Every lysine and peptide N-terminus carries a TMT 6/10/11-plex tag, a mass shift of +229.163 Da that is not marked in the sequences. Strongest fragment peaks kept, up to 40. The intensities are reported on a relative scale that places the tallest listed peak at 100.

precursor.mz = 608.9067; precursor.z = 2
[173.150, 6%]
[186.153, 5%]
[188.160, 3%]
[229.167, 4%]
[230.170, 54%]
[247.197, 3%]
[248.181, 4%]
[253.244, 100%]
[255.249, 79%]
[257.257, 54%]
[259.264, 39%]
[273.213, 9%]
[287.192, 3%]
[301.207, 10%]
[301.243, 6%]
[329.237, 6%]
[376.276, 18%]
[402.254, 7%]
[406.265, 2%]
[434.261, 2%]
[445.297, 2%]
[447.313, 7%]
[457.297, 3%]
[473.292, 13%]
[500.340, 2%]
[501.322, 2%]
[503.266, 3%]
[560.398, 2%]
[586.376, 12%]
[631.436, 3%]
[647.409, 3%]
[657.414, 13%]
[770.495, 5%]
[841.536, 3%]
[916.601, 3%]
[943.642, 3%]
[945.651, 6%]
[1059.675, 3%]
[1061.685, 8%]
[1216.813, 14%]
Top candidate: ATALALAK
Match confidence: 99%
Elemental formula: C50[13C]8H103N11[15N]2O14; Precursor mass error: +2.6 ppm; Matched intensity: 30%; Bond coverage: 7 of 7; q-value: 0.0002; Protein match: Dihydrolipoamide acetyltransferase component of pyruvate dehydrogenase complex (KIW84_065047, A0A9D5A927); Position in protein: 302-309; Order not fixed by the main ion series: none
Ion assignments: whole tag = 230.170; a1+ = 273.213; b1+ = 301.207; y1+ = 376.276; b2+ = 402.254; a3+ = 445.297; y2+ = 447.313; b3+ = 473.292; y3+ = 560.398; b4+ = 586.376; y4+ = 631.436; b5+ = 657.414; b6+ = 770.495; b7+ = 841.536; y7+ = 916.601

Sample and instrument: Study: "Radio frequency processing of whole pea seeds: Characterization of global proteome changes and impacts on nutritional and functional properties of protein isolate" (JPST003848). Species sampled: Lathyrus oleraceus subsp. oleraceus. Recorded for this sample: material: seed protein isolate. Proteolysis: trypsin. Spectra from Q Exactive.